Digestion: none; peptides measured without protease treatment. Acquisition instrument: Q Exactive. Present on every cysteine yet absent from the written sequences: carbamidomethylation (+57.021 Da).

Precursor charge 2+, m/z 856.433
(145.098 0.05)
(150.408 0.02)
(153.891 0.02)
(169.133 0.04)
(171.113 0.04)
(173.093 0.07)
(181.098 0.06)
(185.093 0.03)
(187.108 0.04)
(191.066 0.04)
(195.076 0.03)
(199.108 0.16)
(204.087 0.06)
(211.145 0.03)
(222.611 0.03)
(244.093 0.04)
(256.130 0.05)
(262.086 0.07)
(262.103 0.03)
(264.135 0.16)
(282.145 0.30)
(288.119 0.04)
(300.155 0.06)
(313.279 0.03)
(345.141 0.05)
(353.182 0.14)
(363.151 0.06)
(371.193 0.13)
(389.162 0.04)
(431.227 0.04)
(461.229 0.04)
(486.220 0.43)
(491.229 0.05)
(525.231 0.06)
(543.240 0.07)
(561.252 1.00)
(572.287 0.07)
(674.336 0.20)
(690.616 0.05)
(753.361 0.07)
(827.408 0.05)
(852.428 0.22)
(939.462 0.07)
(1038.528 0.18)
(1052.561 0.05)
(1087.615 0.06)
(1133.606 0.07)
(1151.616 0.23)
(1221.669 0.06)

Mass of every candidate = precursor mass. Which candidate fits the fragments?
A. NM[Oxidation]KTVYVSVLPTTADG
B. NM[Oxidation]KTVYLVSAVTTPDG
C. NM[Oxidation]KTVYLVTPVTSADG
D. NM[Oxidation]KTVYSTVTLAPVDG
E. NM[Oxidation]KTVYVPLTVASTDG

Choice A (NM[Oxidation]KTVYVSVLPTTADG).

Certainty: 99%
Fragment ions: 145.098 = int. TA-CO, 171.113 = int. PT-CO, 173.093 = int. TA, 181.098 = int. PT-H2O, 187.108 = int. VS, 191.066 = y2, 199.108 = int. PT, 211.145 = int. LP, 244.093 = y3-H2O, 262.086 = b2, 262.103 = y3, 282.145 = int. PTT-H2O, 288.119 = int. TAD, 300.155 = int. PTT, 345.141 = y4-H2O, 363.151 = y4, 371.193 = int. PTTA, 461.229 = b8-H2O^2, 486.220 = int. PTTAD, 491.229 = b4, 543.240 = y6-H2O, 561.252 = y6, 572.287 = b5-H2O, 674.336 = y7, 753.361 = b6, 852.428 = b7, 939.462 = b8, 1038.528 = b9, 1087.615 = b10-CH4SO, 1133.606 = b10-H2O, 1151.616 = b10